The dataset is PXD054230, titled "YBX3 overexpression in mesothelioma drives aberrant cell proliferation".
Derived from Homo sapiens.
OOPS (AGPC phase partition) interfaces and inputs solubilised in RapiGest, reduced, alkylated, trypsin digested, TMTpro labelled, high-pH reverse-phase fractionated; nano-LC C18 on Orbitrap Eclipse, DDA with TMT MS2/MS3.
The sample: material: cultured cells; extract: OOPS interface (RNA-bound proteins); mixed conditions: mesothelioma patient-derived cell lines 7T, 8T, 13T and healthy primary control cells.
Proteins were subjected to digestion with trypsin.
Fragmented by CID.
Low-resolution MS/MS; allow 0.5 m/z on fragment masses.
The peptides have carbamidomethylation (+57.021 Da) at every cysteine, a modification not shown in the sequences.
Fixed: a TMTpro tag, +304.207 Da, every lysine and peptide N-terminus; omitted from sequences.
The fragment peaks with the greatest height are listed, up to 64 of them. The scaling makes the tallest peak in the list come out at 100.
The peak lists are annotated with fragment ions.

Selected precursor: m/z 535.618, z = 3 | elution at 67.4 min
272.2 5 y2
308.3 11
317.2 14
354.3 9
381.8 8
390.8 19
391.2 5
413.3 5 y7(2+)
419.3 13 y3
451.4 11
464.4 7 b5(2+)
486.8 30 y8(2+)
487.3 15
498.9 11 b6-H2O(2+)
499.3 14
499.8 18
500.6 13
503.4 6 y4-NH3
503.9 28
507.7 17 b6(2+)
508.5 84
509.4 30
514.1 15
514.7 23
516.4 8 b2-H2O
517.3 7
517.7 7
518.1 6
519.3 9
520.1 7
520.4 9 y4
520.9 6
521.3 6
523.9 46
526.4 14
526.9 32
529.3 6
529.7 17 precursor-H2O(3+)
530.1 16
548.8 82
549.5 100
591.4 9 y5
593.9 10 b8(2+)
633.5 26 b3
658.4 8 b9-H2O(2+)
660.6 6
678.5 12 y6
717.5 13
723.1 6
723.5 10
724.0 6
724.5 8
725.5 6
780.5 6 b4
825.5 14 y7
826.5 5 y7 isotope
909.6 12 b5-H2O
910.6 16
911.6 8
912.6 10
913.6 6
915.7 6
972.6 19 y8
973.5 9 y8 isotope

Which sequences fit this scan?
QTVM(ox)FSATFPR
Match confidence: very high, 99%
Other candidates: none close